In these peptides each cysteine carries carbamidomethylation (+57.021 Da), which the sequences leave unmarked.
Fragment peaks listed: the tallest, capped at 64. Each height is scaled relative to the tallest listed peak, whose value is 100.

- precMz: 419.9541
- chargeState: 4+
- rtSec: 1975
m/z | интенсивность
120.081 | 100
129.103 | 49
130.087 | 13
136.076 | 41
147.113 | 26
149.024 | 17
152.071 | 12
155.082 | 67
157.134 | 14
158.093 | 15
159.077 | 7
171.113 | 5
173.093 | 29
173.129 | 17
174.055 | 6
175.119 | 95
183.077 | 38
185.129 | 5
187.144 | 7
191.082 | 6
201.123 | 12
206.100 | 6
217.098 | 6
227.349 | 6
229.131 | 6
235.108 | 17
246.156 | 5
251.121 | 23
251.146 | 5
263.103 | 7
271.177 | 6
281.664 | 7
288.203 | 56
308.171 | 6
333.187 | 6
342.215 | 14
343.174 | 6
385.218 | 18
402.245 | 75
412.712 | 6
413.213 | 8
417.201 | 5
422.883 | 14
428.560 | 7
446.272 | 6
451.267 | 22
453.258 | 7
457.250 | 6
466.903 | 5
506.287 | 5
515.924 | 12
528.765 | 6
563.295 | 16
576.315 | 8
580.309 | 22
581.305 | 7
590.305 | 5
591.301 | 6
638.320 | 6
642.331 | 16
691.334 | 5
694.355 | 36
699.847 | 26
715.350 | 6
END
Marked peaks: 175.119 is y1 +R, 288.203 is y2 +L, 451.267 is y3 +Y, 580.309 is y4 +E, 694.355 is y5 +N, 528.765 is y8++ +PQH, 642.331 is y10++ +AR, 428.560 is y10+++, 699.847 is y11++ +D, 466.903 is y11+++, 515.924 is y12+++ +F, 158.093 is y1-NH3, 271.177 is y2-NH3, 691.334 is y11-NH3++, 251.121 is a2, 235.108 is internal FD-CO, 263.103 is internal FD, 343.174 is internal DAR, 453.258 is internal ARPQ, 120.081 is immonium F, 136.076 is immonium Y
Best hit: MFDARPQHNEYLR
Conf.: near certain, 99%
Chemical formula: C73H109N23O21S
Calculated mass: 1675.7889 Da
Precursor mass error: -1.0 ppm
Share of listed intensity explained: 47%
Cleavages seen: 9 of 12
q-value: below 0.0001
From protein: Nitrite/sulfite reductase, hemoprotein beta-component, ferrodoxin domain protein (Pden_0655, A1AZS3)
Location: 1-13
Order not shown by the fragments: A4-R5, P6-H8

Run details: Organism of origin: Paracoccus denitrificans PD1222. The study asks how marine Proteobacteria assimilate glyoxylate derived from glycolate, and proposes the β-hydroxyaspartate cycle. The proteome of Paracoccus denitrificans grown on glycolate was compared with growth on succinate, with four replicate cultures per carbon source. The sample: strain: PD1222; material: cells; time: mid-exponential phase; extract: SDS lysate, tryptic peptides (SP3). The sample was digested using trypsin. Recorded on Q Exactive.